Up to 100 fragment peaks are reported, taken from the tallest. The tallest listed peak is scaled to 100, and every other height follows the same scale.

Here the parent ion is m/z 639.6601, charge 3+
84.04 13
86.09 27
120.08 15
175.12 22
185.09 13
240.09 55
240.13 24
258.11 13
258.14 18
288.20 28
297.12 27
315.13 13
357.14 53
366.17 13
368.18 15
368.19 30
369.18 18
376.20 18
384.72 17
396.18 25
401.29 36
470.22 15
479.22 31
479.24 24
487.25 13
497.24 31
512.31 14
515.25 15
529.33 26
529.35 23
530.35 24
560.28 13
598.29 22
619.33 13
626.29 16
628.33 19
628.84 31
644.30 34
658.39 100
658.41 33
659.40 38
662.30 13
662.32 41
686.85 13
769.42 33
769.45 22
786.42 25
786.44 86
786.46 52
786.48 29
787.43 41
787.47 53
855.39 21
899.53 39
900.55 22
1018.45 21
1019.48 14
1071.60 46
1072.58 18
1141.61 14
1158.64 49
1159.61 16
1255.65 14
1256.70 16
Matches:
#1 EQGVTFPSGDIQEQLIR	99%
Calculated mass: 1915.9640 Da
Share of listed intensity explained: 42%
Backbone bonds with an ion: 10 of 16
Taxon: Homo sapiens
Measured neutral mass: 1915.958 Da
Marked peaks:
m/z 258.11: b2
m/z 288.20: y2
m/z 297.12: b3-18
m/z 315.13: b3
m/z 357.14: internal PSGD
m/z 384.72: y6-18^2
m/z 396.18: b4-18
m/z 401.29: y3
m/z 487.25: a5
m/z 497.24: b5-18
m/z 512.31: y4-17
m/z 515.25: b5
m/z 529.35: y4
m/z 619.33: y11-18^2
m/z 628.33: y11^2
m/z 644.30: b6-18
m/z 658.39: y5
m/z 662.32: b6
m/z 769.42: y6-17
m/z 786.44: y6
m/z 899.53: y7
m/z 1018.45: b10
m/z 1141.61: y10-17
m/z 1255.65: y11

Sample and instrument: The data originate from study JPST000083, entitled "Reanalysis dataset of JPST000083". Species of origin: Homo sapiens. Protein digestion was performed with trypsin. Spectra from TripleTOF 5600.